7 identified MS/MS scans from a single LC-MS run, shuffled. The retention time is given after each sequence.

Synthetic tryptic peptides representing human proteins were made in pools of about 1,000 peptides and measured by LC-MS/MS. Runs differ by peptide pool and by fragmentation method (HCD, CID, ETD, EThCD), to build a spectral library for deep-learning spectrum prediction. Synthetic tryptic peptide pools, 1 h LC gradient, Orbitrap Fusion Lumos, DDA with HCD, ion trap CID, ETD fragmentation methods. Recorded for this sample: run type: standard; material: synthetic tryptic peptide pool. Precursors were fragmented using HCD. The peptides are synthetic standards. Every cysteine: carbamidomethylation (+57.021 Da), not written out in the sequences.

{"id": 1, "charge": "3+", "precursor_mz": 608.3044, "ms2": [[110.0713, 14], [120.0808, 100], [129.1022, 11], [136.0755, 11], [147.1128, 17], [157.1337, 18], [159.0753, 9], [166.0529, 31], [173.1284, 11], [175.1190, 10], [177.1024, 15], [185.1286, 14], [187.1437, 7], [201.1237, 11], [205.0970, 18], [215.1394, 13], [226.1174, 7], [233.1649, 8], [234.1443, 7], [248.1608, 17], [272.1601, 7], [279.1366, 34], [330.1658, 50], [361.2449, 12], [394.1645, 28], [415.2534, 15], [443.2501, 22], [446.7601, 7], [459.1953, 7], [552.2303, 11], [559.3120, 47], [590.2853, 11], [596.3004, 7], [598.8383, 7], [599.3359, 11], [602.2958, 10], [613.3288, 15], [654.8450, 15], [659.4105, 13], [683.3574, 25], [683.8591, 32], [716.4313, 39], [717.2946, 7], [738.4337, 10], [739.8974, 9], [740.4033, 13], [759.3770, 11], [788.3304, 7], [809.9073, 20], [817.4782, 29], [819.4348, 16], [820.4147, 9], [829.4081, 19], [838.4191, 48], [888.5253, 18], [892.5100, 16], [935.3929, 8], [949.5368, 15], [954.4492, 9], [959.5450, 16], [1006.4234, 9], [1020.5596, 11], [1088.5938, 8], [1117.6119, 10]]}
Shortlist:
  GTYEHFEAATGGQLLTK, 0.99
Ions assigned: 147.1128 = y_1 +K, 248.1608 = y_2 +T, 361.2449 = y_3 +L, 659.4105 = y_6 +GQL, 716.4313 = y_7 +G, 817.4782 = y_8 +T, 888.5253 = y_9 +A, 959.5450 = y_10 +A, 1088.5938 = y_11 +E, 159.0753 = b_2 +GT, 935.3929 = b_8, 1006.4234 = b_9 +A, 129.1022 = y_1-H2O, 717.2946 = b_6-H2O, 459.1953 = b_8-H2O^2+, 602.2958 = precursor-H2O^3+, 394.1645 = internal-TYE, 110.0713 = H immonium, 120.0808 = F immonium, 136.0755 = Y immonium
tR = 28.5 min

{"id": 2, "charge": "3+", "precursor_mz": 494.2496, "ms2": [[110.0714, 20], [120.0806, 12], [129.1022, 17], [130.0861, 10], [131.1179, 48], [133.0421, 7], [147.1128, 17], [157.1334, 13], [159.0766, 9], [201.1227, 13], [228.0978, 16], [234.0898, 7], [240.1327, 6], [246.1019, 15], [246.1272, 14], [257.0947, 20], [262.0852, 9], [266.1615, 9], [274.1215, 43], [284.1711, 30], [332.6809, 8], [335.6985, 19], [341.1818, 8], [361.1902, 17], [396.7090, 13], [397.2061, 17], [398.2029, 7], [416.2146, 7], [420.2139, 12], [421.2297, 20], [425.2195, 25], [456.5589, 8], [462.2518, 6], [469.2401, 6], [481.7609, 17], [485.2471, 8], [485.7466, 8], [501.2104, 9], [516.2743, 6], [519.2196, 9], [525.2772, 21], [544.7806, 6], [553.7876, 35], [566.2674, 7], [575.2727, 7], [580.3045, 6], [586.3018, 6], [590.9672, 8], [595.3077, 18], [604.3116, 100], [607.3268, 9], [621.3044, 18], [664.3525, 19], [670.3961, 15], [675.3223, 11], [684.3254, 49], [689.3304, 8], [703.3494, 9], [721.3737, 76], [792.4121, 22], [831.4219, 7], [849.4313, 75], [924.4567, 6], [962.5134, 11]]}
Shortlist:
  LCTGSLGAGGSVHHK, 0.99
Ions assigned: 147.1128 = y_1 +K, 284.1711 = y_2 +H, 421.2297 = y_3 +H, 607.3268 = y_5 +SV, 664.3525 = y_6 +G, 332.6809 = y_6^2+, 721.3737 = y_7 +G, 361.1902 = y_7^2+, 792.4121 = y_8 +A, 396.7090 = y_8^2+, 849.4313 = y_9 +G, 425.2195 = y_9^2+, 962.5134 = y_10 +L, 481.7609 = y_10^2+, 525.2772 = y_11^2+ +S, 553.7876 = y_12^2+ +G, 604.3116 = y_13^2+ +T, 684.3254 = y_14^2+ +C, 456.5589 = y_14^3+, 274.1215 = b_2 +LC, 519.2196 = b_5 +TGS, 689.3304 = b_7 +LG, 129.1022 = y_1-H2O, 130.0861 = y_1-NH3, 266.1615 = y_2-H2O, 831.4219 = y_9-H2O, 416.2146 = y_9-H2O^2+, 516.2743 = y_11-H2O^2+, 544.7806 = y_12-H2O^2+, 595.3077 = y_13-H2O^2+, 675.3223 = y_14-H2O^2+, 501.2104 = b_5-H2O, 246.1272 = a_2, 159.0766 = internal-TG, 201.1227 = internal-SL, 234.0898 = internal-CT-CO, 262.0852 = internal-CT, 110.0714 = H immonium, 133.0421 = C(cam) immonium
tR = 15.6 min

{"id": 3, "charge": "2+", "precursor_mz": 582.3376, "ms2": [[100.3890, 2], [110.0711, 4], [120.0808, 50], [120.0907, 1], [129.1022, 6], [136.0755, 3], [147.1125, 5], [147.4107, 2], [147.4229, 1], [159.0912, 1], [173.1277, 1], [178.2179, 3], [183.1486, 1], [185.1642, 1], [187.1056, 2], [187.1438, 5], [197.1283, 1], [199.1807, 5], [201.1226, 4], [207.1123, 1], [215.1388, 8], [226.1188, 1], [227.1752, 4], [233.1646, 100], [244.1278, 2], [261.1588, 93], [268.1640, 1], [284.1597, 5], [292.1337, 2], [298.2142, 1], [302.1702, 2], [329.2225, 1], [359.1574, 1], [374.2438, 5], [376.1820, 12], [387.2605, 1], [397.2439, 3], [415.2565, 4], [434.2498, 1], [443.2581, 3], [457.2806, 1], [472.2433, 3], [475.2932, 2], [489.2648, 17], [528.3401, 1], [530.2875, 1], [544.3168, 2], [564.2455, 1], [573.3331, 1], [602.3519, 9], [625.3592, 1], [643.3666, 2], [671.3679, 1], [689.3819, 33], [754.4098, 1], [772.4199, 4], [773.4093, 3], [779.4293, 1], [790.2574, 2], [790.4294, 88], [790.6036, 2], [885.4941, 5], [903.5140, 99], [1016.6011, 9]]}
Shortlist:
  FLITSILDNK, 0.99
Ions assigned: 147.1125 = y_1 +K, 376.1820 = y_3 +DN, 489.2648 = y_4 +L, 602.3519 = y_5 +I, 689.3819 = y_6 +S, 790.4294 = y_7 +T, 1016.6011 = y_9 +LI, 261.1588 = b_2 +FL, 374.2438 = b_3 +I, 475.2932 = b_4 +T, 903.5140 = b_8, 129.1022 = y_1-H2O, 244.1278 = y_2-NH3, 359.1574 = y_3-NH3, 472.2433 = y_4-NH3, 671.3679 = y_6-H2O, 772.4199 = y_7-H2O, 773.4093 = y_7-NH3, 443.2581 = y_8-H2O^2+, 457.2806 = b_4-H2O, 544.3168 = b_5-H2O, 885.4941 = b_8-H2O, 233.1646 = a_2, 573.3331 = precursor-H2O^2+, 173.1277 = internal-SI-CO, 187.1438 = internal-IT-CO, 197.1283 = internal-IT-H2O, 199.1807 = internal-LI-CO, 201.1226 = internal-SI, 215.1388 = internal-IT, 227.1752 = internal-LI, 284.1597 = internal-ITS-H2O, 302.1702 = internal-ITS, 415.2565 = internal-LITS, 120.0808 = F immonium
tR = 48.4 min

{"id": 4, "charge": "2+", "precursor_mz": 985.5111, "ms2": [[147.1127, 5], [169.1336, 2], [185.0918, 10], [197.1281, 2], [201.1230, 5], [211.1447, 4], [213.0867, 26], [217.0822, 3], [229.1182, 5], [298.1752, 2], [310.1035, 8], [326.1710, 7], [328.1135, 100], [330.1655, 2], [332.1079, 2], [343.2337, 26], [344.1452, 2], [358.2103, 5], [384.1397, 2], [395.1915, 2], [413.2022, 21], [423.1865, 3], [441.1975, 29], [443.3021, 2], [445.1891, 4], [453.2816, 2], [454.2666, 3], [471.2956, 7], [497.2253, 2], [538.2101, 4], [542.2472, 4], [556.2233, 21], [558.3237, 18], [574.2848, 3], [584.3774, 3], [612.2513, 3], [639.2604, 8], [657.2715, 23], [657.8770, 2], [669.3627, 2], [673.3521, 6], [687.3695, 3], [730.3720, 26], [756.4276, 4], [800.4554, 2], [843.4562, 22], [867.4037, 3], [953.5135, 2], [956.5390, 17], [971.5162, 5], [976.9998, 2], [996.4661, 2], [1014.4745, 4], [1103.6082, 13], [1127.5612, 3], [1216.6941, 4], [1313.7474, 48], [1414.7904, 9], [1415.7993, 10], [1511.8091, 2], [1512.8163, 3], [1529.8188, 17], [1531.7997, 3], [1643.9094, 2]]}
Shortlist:
  PDIDTDPLFLLGDSQPVK, 0.99
Ions assigned: 147.1127 = y_1 +K, 343.2337 = y_3 +PV, 471.2956 = y_4 +Q, 558.3237 = y_5 +S, 673.3521 = y_6 +D, 730.3720 = y_7 +G, 843.4562 = y_8 +L, 956.5390 = y_9 +L, 1103.6082 = y_10 +F, 1216.6941 = y_11 +L, 1313.7474 = y_12 +P, 1529.8188 = y_14 +TD, 213.0867 = b_2 +PD, 326.1710 = b_3 +I, 441.1975 = b_4 +D, 542.2472 = b_5 +T, 657.2715 = b_6 +D, 867.4037 = b_8 +PL, 1014.4745 = b_9 +F, 1127.5612 = b_10 +L, 453.2816 = y_4-H2O, 454.2666 = y_4-NH3, 1511.8091 = y_14-H2O, 423.1865 = b_4-H2O, 639.2604 = b_6-H2O, 996.4661 = b_9-H2O, 185.0918 = a_2, 298.1752 = a_3, 413.2022 = a_4, 976.9998 = precursor-NH3^2+, 169.1336 = internal-PV-CO, 197.1281 = internal-PV, 201.1230 = internal-DI-CO, 211.1447 = internal-PL, 217.0822 = internal-DT, 229.1182 = internal-DI, 330.1655 = internal-IDT, 332.1079 = internal-DTD, 344.1452 = internal-DID, 358.2103 = internal-PLF, 445.1891 = internal-DIDT, 584.3774 = internal-PLFLL, 1512.8163 = y_14-H2O 13C
tR = 54.0 min

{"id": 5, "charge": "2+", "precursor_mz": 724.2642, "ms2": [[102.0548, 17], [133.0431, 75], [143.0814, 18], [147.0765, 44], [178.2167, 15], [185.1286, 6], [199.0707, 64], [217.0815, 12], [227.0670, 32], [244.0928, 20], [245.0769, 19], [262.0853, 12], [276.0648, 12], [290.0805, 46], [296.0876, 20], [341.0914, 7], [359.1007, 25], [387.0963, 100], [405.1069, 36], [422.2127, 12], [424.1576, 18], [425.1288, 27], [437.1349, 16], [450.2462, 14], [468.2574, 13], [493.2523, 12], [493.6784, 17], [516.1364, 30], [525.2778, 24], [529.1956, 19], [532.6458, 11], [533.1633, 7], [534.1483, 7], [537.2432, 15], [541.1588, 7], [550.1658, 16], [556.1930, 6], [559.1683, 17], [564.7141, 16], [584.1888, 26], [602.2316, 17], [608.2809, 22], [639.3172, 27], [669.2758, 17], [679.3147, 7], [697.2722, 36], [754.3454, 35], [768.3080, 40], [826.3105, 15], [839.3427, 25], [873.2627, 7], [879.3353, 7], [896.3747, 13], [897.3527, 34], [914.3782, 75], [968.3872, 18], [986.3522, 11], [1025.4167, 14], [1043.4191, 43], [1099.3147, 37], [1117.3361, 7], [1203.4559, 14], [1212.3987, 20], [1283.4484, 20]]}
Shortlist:
  EDCECDNGHLAAG, 0.99
Ions assigned: 147.0765 = y_2 +AG, 468.2574 = y_5 +HLA, 525.2778 = y_6 +G, 639.3172 = y_7 +N, 754.3454 = y_8 +D, 914.3782 = y_9 +C, 1043.4191 = y_10 +E, 1203.4559 = y_11 +C, 602.2316 = y_11^2+, 245.0769 = b_2 +ED, 405.1069 = b_3 +C, 534.1483 = b_4 +E, 1117.3361 = b_9, 559.1683 = b_9^2+, 896.3747 = y_9-H2O, 897.3527 = y_9-NH3, 1025.4167 = y_10-H2O, 227.0670 = b_2-H2O, 387.0963 = b_3-H2O, 516.1364 = b_4-H2O, 1099.3147 = b_9-H2O, 550.1658 = b_9-H2O^2+, 1212.3987 = b_10-H2O, 1283.4484 = b_11-H2O, 102.0548 = a_1, 217.0815 = a_2, 143.0814 = internal-AA, 185.1286 = internal-LA, 262.0853 = internal-CE-CO, 276.0648 = internal-DC, 290.0805 = internal-CE, 422.2127 = internal-NGHL, 424.1576 = internal-DNGH, 133.0431 = C(cam) immonium
tR = 15.5 min

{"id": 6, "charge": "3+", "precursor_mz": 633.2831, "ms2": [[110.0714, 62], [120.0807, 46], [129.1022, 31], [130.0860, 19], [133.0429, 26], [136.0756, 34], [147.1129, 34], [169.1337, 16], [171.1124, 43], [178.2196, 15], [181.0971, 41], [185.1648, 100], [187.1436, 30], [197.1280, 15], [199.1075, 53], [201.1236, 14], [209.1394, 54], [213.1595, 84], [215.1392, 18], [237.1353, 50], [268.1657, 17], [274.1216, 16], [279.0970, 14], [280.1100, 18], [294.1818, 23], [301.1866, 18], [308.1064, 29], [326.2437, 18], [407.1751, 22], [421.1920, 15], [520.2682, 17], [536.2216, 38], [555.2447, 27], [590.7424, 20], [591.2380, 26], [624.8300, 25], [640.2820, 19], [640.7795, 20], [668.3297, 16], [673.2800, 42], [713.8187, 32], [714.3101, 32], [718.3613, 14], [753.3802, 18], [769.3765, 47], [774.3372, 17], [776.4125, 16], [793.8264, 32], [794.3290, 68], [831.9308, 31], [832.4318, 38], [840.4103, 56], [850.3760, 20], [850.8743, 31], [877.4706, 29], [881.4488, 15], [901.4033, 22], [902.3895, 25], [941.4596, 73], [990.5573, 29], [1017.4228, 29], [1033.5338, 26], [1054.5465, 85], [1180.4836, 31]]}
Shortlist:
  PTICFVYDQTHSNCR, 0.99
Ions assigned: 536.2216 = y_4, 673.2800 = y_5 +H, 774.3372 = y_6 +T, 902.3895 = y_7 +Q, 1017.4228 = y_8 +D, 1180.4836 = y_9 +Y, 590.7424 = y_9^2+, 640.2820 = y_10^2+ +V, 713.8187 = y_11^2+ +F, 793.8264 = y_12^2+ +C, 850.3760 = y_13^2+ +I, 199.1075 = b_2 +PT, 718.3613 = b_6, 881.4488 = b_7 +Y, 181.0971 = b_2-H2O, 294.1818 = b_3-H2O, 171.1124 = a_2, 407.1751 = internal-CFV, 421.1920 = internal-ICF, 520.2682 = internal-ICFV, 110.0714 = H immonium, 120.0807 = F immonium, 133.0429 = C(cam) immonium, 136.0756 = Y immonium, 591.2380 = y_9^2+ 13C, 640.7795 = y_10^2+ 13C, 714.3101 = y_11^2+ 13C, 850.8743 = y_13^2+ 13C
tR = 31.5 min

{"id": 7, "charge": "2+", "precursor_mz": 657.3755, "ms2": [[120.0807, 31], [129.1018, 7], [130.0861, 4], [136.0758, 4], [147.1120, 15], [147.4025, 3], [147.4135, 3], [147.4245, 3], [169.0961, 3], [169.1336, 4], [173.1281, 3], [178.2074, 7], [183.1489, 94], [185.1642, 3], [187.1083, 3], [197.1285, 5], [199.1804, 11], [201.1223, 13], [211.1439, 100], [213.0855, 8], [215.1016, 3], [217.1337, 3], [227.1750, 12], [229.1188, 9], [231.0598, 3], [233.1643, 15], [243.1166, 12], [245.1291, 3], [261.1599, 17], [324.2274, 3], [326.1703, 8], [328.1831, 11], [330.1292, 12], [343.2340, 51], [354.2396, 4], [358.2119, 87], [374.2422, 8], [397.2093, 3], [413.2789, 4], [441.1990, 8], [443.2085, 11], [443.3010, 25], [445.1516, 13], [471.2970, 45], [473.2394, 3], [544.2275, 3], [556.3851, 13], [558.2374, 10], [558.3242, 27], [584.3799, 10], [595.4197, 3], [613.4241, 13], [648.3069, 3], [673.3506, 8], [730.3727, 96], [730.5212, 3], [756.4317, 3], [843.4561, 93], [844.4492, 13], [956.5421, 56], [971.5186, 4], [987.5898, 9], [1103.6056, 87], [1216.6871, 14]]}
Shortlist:
  PLFLLGDSQPVK, 0.99
Ions assigned: 147.1120 = y_1 +K, 343.2340 = y_3 +PV, 558.3242 = y_5 +SQ, 673.3506 = y_6 +D, 730.3727 = y_7 +G, 956.5421 = y_9 +LL, 1103.6056 = y_10 +F, 1216.6871 = y_11 +L, 211.1439 = b_2 +PL, 358.2119 = b_3 +F, 471.2970 = b_4 +L, 584.3799 = b_5 +L, 756.4317 = b_7 +GD, 843.4561 = b_8 +S, 971.5186 = b_9 +Q, 129.1018 = y_1-H2O, 130.0861 = y_1-NH3, 183.1489 = a_2, 443.3010 = a_4, 556.3851 = a_5, 169.1336 = internal-PV-CO, 197.1285 = internal-PV, 199.1804 = internal-LL-CO, 227.1750 = internal-LL, 233.1643 = internal-LF-CO, 261.1599 = internal-LF, 374.2422 = internal-LFL, 120.0807 = F immonium, 844.4492 = b_8 13C
tR = 53.7 min